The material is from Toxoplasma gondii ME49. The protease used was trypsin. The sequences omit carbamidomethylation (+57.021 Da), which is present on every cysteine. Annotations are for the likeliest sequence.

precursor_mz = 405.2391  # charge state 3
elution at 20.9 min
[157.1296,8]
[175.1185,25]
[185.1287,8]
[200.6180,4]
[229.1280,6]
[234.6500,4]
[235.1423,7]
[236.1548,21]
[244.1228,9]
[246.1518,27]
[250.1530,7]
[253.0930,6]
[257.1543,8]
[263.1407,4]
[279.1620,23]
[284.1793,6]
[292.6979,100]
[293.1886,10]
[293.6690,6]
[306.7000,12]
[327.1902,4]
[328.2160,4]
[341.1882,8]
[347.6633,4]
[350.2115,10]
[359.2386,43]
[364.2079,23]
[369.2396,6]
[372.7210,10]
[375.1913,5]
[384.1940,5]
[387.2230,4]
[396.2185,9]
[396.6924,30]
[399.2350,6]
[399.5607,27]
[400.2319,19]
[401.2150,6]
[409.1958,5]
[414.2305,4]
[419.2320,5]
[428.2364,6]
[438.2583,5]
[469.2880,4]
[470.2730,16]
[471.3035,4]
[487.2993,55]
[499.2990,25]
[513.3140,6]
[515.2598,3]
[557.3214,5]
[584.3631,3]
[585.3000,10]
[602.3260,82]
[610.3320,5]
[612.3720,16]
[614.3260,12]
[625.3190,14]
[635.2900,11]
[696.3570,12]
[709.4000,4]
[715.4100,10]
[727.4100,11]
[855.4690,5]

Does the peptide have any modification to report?
The answer is no.

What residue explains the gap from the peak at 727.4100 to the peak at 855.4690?
The gap is 128.0590, which matches glutamine (Q), residue mass 128.0586.

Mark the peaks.
175.1185: y1
185.1287: int LA
200.6180: b3^2
229.1280: y2-17
246.1518: y2
250.1530: b4^2
306.7000: b5^2
359.2386: y3
364.2079: b6^2
399.2350: precursor-18^3
399.5607: precursor-17^3
400.2319: b3
419.2320: b7-18^2
428.2364: b7^2
469.2880: y4-18
470.2730: y4-17
471.3035: a4
487.2993: y4
499.2990: b4
585.3000: y5-17
602.3260: y5
709.4000: b6-18
715.4100: y6
727.4100: b6
855.4690: b7

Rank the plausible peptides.
RKDVLDQLAR
Confidence: near certain

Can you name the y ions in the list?
y1, y2, y3, y4, y5 and y6.

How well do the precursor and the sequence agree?
The m/z calculates to 405.2386, so the error is +1.3 ppm.